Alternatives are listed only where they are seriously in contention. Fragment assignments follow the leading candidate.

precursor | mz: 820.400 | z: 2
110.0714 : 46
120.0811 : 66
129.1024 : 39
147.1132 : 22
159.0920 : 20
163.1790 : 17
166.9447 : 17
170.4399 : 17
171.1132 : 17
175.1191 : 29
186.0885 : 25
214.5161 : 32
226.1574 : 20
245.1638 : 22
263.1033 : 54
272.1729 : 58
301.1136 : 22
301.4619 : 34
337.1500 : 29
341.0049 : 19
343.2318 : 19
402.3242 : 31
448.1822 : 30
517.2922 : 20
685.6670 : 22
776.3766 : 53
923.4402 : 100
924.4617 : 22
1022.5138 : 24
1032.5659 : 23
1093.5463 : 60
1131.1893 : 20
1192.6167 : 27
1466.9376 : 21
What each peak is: 147.1132 y1 +K, 517.2922 y4 +LQE, 776.3766 y7 +GSD, 923.4402 y8 +F, 1022.5138 y9 +V, 1093.5463 y10 +A, 1192.6167 y11 +V, 263.1033 b2 +FD, 448.1822 b4 +GQ, 129.1024 y1-H2O, 171.1132 internal VA, 186.0885 internal GQ, 301.1136 internal DGQ, 120.0811 F immonium
Sequences that fit: {"FDGQVAVFGSDLQEK": "99%"}
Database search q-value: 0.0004 | Protein match: Ubiquitin-like modifier-activating enzyme 1 (UBA1, A0A0B8RZ10) | Residues: 451-465 | Taxon: Sus scrofa | Neutral mass: 1638.785 Da | Order not fixed by the main ion series: F1-D2, G3-Q4, G9-D11, L12-E14

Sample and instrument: The sample was sourced from Sus scrofa domesticus. Digestion protease: trypsin. Setup: Q Exactive HF, HCD.